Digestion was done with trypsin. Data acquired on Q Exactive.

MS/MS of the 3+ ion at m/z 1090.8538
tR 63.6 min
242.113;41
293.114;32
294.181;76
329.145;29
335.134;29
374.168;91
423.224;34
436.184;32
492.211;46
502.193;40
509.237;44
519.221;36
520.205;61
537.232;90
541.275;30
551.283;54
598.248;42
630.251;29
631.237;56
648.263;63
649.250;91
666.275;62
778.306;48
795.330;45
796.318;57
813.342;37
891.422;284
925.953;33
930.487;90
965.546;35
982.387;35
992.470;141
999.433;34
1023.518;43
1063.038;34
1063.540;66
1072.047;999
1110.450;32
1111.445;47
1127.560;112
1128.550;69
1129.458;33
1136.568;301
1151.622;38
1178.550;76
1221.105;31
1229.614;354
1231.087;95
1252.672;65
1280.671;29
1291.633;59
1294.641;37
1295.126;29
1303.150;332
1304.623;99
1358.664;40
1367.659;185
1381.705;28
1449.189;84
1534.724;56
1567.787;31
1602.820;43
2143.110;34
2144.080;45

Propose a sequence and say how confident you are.
#1 TTGNYEFWEPGETRPTILWTPNEQEFK (0.99)

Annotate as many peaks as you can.
1072.047,y(18)++
1229.614,y(20)++
1303.150,y(21)++
1136.568,y(19)++
891.422,y(7)
1367.659,y(22)++
992.470,y(8)
1127.560,y(19)-H2O++
649.250,b(6)-NH3
374.168,b(4)
537.232,b(5)
930.487,y(15)++
1449.189,y(23)++
1178.550,y(9)
294.181,y(2)
1063.540,y(18)-NH3++
648.263,b(6)-H2O
666.275,b(6)
520.205,b(5)-NH3
1291.633,y(10)
796.318,b(7)-NH3
1534.724,y(25)++
551.283,y(4)
1111.445,b(9)-NH3
795.330,b(7)-H2O
509.237,a(5)
1602.820,y(13)
1023.518,y(17)++
598.248,internal PNEQE
242.113,b(3)-H2O
1358.664,y(22)-H2O++
813.342,b(7)
519.221,b(5)-H2O
982.387,b(8)-NH3
1063.038,y(18)-H2O++
423.224,y(3)
1110.450,b(9)-H2O
293.114,internal YE
436.184,internal TGNY
1221.105,y(20)-NH3++
541.275,internal PGETR
335.134,internal GNY

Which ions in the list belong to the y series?
y2, y3, y4, y7, y8, y9, y10, y13, y15, y17, y18, y19, y20, y21, y22, y23 and y25.

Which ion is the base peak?
The ion y(18)++ gives the peak at m/z 1072.047; it corresponds to the last 18 residues (PGETRPTILWTPNEQEFK), charge 2+.

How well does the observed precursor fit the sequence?
Since the calculated m/z is 1090.8508, the error works out to +2.8 ppm.

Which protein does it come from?
Killer protein of pyocin s3 (GPY51_13220, A0A6L9JLV3), residues 333 to 359.